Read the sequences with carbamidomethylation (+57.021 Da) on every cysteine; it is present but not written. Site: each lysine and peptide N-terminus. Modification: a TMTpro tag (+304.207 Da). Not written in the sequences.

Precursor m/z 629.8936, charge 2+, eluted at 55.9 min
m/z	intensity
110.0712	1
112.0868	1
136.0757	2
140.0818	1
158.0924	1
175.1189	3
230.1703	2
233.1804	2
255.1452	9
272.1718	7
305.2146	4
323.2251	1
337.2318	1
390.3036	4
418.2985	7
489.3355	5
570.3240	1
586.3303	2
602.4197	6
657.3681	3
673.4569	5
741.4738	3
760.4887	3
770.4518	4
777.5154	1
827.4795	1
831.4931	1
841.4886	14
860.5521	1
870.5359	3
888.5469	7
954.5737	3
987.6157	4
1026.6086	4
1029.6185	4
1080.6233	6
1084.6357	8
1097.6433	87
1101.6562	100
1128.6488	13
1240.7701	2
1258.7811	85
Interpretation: IALASQVPR
Estimated confidence: very high, 99%
Modified residues: only the fixed ones
Monoisotopic mass: 1257.7730 Da
Precursor error: -0.2 ppm
Bonds covered: 8 of 8
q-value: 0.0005
Protein match: Endophilin-A3 (Sh3gl3, O35180)
Protein's organism: Rattus norvegicus
Annotated peaks:
110.0712	1	unassigned
112.0868	1	imm(R-NH3)
136.0757	2	unassigned
140.0818	1	unassigned
158.0924	1	y1-NH3
175.1189	3	y1
230.1703	2	unassigned
233.1804	2	unassigned
255.1452	9	y2-NH3
272.1718	7	y2
305.2146	4	cleaved tag
323.2251	1	unassigned
337.2318	1	unassigned
390.3036	4	a1
418.2985	7	b1
489.3355	5	b2
570.3240	1	unassigned
586.3303	2	y5
602.4197	6	b3
657.3681	3	y6
673.4569	5	b4
741.4738	3	unassigned
760.4887	3	b5
770.4518	4	y7
777.5154	1	unassigned
827.4795	1	unassigned
831.4931	1	unassigned
841.4886	14	y8
860.5521	1	a6
870.5359	3	b6-H2O
888.5469	7	b6
954.5737	3	unassigned
987.6157	4	b7
1026.6086	4	unassigned
1029.6185	4	unassigned
1080.6233	6	unassigned
1084.6357	8	unassigned
1097.6433	87	unassigned
1101.6562	100	unassigned
1128.6488	13	unassigned
1240.7701	2	unassigned
1258.7811	85	p

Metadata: In terms of species, the sample is from Rattus norvegicus. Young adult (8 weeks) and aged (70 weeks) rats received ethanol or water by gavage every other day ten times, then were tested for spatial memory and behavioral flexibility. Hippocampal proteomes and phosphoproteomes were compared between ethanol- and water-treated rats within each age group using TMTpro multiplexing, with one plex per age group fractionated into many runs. Recorded for this sample: material: hippocampus; time: aged (70 weeks old at start); tmt mix: ethanol gavage and water gavage rats; fraction: 13. Proteins were subjected to digestion with trypsin. Run on Q Exactive HF.